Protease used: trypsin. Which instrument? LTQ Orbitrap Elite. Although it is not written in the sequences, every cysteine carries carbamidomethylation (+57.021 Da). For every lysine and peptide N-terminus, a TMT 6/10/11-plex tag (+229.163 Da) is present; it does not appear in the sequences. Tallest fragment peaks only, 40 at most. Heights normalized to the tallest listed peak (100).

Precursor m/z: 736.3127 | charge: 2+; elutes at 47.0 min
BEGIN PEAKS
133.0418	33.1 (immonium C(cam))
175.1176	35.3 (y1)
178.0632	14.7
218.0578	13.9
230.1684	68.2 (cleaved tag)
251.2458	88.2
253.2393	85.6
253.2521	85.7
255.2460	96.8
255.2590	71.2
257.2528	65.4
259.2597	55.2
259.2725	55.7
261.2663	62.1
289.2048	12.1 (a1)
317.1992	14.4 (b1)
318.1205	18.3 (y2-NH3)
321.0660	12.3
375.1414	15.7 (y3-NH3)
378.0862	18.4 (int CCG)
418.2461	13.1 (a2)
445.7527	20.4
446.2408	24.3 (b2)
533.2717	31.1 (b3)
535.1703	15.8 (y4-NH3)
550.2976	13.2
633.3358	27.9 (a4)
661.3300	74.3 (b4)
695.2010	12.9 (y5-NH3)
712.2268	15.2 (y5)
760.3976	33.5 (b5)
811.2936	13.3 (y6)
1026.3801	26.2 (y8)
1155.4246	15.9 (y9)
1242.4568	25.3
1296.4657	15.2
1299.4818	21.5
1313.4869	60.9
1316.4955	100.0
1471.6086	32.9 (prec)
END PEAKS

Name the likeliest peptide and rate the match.
SESQVCCGCR
Probability correct: 99%
Could also be: none

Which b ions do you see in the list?
b1, b2, b3, b4 and b5.